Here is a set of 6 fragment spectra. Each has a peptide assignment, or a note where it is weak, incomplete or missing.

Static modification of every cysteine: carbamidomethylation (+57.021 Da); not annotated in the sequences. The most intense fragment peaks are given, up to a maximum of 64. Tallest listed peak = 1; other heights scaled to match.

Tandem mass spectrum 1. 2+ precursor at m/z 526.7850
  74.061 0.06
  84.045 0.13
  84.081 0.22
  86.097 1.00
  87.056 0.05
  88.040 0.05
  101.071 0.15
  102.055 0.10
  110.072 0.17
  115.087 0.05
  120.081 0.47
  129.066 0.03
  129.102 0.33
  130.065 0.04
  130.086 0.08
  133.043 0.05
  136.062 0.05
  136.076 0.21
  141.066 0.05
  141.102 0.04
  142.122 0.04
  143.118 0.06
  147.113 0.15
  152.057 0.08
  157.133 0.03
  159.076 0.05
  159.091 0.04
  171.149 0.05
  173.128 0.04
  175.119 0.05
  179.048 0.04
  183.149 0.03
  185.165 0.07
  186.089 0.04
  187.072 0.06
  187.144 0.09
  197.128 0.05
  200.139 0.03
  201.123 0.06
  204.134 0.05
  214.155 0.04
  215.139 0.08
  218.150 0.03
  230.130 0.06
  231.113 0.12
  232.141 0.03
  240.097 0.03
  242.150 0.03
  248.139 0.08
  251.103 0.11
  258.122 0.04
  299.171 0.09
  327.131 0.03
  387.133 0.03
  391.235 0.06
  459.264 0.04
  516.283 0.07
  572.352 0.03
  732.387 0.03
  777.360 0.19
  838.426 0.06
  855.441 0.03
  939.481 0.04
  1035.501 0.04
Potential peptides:
  ITDAFSSLAK | 0.60
Assigned peaks: L/I immonium 86.10, F immonium 120.08, y1-H2O 129.10, K-NH3 immonium 84.08, y1 147.11, a2 187.14, b2 215.14, y1-NH3 130.09, T immonium 74.06, y2-NH3 201.12, y8 838.43, D immonium 88.04, b2-H2O 197.13, y9 939.48, y2 218.15, y2-H2O 200.14

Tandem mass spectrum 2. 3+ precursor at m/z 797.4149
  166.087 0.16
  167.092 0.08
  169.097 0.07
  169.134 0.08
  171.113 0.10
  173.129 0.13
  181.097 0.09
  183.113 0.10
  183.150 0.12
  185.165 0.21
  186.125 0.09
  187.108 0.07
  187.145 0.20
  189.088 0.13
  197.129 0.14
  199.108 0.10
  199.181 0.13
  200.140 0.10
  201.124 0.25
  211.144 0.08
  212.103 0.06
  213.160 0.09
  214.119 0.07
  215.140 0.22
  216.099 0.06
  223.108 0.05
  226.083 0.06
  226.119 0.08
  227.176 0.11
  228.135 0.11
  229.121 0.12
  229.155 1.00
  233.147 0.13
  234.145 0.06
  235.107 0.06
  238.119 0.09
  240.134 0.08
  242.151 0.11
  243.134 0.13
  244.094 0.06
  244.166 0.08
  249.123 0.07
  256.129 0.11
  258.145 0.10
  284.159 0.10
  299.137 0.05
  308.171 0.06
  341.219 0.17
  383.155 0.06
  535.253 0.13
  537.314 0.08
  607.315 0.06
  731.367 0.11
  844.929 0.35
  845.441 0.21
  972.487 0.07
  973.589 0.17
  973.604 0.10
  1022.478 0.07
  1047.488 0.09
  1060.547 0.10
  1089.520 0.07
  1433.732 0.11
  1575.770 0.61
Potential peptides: unknown

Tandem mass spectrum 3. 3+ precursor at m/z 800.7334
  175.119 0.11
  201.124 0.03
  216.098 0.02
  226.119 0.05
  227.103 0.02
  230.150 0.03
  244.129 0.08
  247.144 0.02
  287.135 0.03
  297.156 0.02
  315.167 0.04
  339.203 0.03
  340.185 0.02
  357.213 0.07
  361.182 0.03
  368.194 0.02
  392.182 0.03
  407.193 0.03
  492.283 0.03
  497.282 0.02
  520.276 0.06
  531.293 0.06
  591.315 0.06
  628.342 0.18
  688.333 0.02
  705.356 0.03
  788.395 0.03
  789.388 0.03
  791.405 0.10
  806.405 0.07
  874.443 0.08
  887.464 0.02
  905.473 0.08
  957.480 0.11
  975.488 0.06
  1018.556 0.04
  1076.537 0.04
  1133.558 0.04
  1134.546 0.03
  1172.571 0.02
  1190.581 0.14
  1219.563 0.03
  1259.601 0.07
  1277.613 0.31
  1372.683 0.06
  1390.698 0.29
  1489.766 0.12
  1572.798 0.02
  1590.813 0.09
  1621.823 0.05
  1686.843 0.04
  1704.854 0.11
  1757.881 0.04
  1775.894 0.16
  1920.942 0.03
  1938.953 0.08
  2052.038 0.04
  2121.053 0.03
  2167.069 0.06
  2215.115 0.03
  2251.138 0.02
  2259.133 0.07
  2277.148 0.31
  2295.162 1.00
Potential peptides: no reliable match

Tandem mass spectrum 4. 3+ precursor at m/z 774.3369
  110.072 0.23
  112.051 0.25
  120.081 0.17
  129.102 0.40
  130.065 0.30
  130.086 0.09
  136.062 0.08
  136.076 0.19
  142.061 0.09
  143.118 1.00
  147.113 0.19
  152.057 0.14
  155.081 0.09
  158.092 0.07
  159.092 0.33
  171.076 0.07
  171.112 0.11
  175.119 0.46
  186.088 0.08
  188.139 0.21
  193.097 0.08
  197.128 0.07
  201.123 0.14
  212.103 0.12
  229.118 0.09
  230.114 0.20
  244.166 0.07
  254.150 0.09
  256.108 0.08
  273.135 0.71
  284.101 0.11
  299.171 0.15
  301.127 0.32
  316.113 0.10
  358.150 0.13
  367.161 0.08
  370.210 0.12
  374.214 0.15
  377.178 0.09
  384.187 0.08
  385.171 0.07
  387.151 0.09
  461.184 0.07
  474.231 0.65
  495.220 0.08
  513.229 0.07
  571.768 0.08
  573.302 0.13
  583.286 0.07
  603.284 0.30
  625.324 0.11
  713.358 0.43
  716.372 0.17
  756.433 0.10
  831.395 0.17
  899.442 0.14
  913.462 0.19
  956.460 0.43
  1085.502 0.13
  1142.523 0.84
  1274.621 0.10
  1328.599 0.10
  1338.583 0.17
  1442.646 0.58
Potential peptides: unassigned

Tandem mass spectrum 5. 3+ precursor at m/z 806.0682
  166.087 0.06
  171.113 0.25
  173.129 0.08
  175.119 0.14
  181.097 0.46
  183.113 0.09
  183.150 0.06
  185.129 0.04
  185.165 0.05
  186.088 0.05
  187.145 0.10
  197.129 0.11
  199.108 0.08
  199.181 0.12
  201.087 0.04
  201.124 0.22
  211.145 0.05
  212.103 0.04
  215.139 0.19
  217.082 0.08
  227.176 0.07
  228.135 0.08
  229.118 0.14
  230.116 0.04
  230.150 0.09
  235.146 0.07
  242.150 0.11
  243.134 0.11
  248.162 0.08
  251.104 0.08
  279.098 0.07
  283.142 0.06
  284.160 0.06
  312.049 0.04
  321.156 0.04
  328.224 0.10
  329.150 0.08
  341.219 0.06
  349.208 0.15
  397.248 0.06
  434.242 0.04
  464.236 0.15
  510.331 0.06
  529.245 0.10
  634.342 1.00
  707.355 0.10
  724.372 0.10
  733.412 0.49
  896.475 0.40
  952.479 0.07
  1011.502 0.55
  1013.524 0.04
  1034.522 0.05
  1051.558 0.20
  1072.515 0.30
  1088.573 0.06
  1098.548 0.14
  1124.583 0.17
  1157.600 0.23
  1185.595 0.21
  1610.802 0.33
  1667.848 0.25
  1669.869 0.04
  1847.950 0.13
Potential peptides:
  LQVRGWSPSSSCIYAYILCR | 0.70
Assigned peaks: a11 1157.60, b11 1185.60, y1 175.12, b10 1098.55, b2 242.15, y5 724.37, y5-NH3 707.36, b3 341.22

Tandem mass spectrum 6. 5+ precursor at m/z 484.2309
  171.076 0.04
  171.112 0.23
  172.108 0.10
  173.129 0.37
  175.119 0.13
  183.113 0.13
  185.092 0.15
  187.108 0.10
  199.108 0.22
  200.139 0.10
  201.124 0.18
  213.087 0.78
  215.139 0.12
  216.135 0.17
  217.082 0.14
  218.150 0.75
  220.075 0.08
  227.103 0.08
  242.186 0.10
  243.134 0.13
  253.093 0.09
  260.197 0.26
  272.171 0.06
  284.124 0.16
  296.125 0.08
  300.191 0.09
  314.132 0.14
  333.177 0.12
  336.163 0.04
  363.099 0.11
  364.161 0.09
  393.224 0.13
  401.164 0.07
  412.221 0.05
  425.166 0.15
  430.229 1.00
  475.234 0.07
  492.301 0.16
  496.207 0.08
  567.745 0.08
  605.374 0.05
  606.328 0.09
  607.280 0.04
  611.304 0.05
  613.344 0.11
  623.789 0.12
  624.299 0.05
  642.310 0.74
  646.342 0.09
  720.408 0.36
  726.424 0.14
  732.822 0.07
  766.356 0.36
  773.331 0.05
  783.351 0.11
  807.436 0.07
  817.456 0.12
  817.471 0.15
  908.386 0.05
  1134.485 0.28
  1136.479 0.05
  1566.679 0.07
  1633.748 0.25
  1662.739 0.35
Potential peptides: no peptide assigned

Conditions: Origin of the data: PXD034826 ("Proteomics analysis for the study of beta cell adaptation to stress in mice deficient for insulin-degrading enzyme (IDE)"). Sample: Mus musculus. Digest: trypsin. MS instrument: timsTOF. Fragment m/z values are singly charged equivalents where a charge could be assigned, and as recorded otherwise.